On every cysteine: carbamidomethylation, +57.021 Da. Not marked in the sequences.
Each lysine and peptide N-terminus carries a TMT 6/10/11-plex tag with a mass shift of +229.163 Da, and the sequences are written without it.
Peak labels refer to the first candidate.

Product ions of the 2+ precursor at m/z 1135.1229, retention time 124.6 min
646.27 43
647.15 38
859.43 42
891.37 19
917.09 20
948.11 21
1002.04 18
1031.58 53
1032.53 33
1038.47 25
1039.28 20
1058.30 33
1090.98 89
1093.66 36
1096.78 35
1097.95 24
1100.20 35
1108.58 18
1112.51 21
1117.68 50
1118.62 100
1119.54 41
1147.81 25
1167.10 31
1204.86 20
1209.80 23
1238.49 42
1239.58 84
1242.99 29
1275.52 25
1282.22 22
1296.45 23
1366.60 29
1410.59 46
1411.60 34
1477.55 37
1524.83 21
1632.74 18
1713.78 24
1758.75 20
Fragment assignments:
1038.47: y10
1238.49: y12 +SL
1410.59: y14 +GD
859.43: b6
1031.58: b8 +GD
1118.62: b9 +S
948.11: b17(2+)
1032.53: b8 iso1
1039.28: y10 iso1
1119.54: b9 iso1
1411.60: y14 iso1
Proposed peptide: TTTNVLGDSLGAGIVEHLSR
Probability correct: 90%
PTMs: only the fixed ones | Precursor error: +1.6 ppm | Intensity explained: 33% | Bonds covered: 5 of 19 | Taxon: Homo sapiens | Neutral mass: 2268.231 Da | Order taken from the database: T1-L6, G7-D8, G11-H17, L18-R20

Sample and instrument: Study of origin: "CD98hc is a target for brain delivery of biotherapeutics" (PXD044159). Sample species: Homo sapiens. The study engineers an Fc-based transport vehicle binding CD98hc (SLC3A2) to carry antibodies across the blood-brain barrier, and characterises its kinetics and biodistribution in knock-in mice and cynomolgus monkeys. These runs are TMT-multiplexed proteomics of isolated brain vessels (capillaries), likely used to profile membrane transporter targets such as CD98hc at the blood-brain barrier. The runs are two TMT sets, each split into 8 high-pH fractions. The protein sample was treated with trypsin for digestion. Mass spectrometer: Orbitrap Fusion. Fragmentation method: CID. MS2 resolution: low (0.5 m/z tolerance).